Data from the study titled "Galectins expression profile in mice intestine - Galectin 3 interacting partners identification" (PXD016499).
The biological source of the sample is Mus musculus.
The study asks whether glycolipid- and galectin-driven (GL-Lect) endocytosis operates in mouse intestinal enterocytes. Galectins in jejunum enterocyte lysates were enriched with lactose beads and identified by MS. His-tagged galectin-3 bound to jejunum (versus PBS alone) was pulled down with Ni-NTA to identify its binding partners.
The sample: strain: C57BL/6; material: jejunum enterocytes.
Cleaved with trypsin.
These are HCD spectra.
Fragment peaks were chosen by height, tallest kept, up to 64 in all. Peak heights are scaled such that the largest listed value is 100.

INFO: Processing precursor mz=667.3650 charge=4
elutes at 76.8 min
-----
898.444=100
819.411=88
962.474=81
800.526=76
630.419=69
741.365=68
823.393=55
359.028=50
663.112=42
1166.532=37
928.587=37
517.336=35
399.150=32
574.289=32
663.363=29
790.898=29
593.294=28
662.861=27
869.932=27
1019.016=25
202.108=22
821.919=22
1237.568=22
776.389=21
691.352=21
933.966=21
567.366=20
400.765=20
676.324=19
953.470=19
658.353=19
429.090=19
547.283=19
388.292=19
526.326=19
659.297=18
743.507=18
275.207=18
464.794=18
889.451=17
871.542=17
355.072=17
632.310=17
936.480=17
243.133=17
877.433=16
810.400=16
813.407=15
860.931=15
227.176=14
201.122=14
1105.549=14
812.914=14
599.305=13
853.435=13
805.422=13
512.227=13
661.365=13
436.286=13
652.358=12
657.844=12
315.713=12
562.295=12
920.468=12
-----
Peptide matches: {"[Acetyl]-IVSRPEELREDDVGTGAGLLEIKK": "fair, 75%", "something else": "speculative, 25%"}
Measured neutral mass: 2665.431 Da
Fragment annotation: 275.207: y2; 388.292: y3; 517.336: y4; 630.419: y5; 315.713: y5^2+; 743.507: y6; 800.526: y7; 400.765: y7^2+; 436.286: y8^2+; 928.587: y9; 464.794: y9^2+; 853.435: b7; 741.365: b12^2+; 790.898: b13^2+; 819.411: b14^2+; 869.932: b15^2+; 898.444: b16^2+; 599.305: b16^3+; 933.966: b17^2+; 962.474: b18^2+; 1019.016: b19^2+; 810.400: b14-18^2+; 860.931: b15-18^2+; 953.470: b18-18^2+; 227.176: a2; 662.861: precursor-18^4+; 663.112: precursor-17^4+; 243.133: internal EL; 663.363: precursor-17^4+ isotope